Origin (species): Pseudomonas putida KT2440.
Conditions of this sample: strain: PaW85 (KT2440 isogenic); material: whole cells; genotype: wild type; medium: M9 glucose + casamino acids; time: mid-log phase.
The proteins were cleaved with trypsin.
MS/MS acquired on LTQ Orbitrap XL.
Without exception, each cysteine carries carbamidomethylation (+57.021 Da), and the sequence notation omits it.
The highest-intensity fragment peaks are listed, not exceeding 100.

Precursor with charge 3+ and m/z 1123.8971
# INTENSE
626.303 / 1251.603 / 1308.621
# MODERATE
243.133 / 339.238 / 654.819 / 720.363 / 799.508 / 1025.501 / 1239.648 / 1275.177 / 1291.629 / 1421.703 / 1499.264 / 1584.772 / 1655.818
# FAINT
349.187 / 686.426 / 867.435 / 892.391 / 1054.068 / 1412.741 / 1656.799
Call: EIMSSCLALEEPLKIAYLGPEGTFTQAAAMK, 90%
Chemical formula: C149H241N35O47S3
Bond coverage: 13 of 30
Order not fixed by the main ion series: E1-I2, M3-L7, L9-E11, P12-I15, P20-E21, G22-T23, T25-A28, A29-K31
Matched peaks: 243.133 b2; 339.238 int(PLK); 349.187 y3; 626.303 y12++; 654.819 y13++; 686.426 int(PLKIAY); 720.363 y7; 867.435 y8; 892.391 b8; 1025.501 y10; 1054.068 y20++; 1239.648 y23++; 1251.603 y12; 1275.177 y24++; 1308.621 y13; 1421.703 y14; 1584.772 y15; 1655.818 y16